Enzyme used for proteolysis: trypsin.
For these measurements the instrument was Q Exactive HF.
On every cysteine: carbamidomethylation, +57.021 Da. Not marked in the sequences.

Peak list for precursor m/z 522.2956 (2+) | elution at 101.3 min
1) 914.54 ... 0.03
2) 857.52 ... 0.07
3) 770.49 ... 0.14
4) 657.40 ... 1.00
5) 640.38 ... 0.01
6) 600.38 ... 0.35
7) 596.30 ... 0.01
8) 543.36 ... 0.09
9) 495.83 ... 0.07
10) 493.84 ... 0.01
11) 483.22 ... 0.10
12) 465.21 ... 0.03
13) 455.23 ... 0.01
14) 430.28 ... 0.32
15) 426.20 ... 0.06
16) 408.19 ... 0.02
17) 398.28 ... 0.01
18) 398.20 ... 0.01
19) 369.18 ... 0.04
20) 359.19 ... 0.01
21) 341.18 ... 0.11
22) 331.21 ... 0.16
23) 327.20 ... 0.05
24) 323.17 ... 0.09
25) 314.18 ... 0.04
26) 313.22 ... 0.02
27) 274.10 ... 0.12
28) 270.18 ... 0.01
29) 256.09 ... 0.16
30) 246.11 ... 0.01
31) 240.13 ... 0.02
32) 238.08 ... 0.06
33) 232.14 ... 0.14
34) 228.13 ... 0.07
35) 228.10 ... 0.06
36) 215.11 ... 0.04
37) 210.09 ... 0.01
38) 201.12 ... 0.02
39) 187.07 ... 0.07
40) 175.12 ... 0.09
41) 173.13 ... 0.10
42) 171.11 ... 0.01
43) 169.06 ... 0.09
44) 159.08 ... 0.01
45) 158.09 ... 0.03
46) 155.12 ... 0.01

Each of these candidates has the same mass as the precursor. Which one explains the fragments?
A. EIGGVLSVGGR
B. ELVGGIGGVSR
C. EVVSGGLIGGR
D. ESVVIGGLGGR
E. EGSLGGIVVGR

EGSLGGIVVGR, labeled E. Ion matches (b and y): 3 for A, 2 for B, 3 for C, 3 for D and 12 for E.

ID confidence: 0.99
Peak labels: 175.12 = y1; 232.14 = y2; 331.21 = y3; 430.28 = y4; 543.36 = y5; 600.38 = y6; 657.40 = y7; 770.49 = y8; 857.52 = y9; 914.54 = y10; 187.07 = b2; 274.10 = b3; 158.09 = y1-NH3; 215.11 = y2-NH3; 314.18 = y3-NH3; 640.38 = y7-NH3; 169.06 = b2-H2O; 256.09 = b3-H2O; 369.18 = b4-H2O; 426.20 = b5-H2O; 483.22 = b6-H2O; 596.30 = b7-H2O; 159.08 = a2; 246.11 = a3; 171.11 = internal LG; 173.13 = internal SL-CO; 201.12 = internal SL; 228.13 = internal LGG; 270.18 = internal GIV; 327.20 = internal GGIV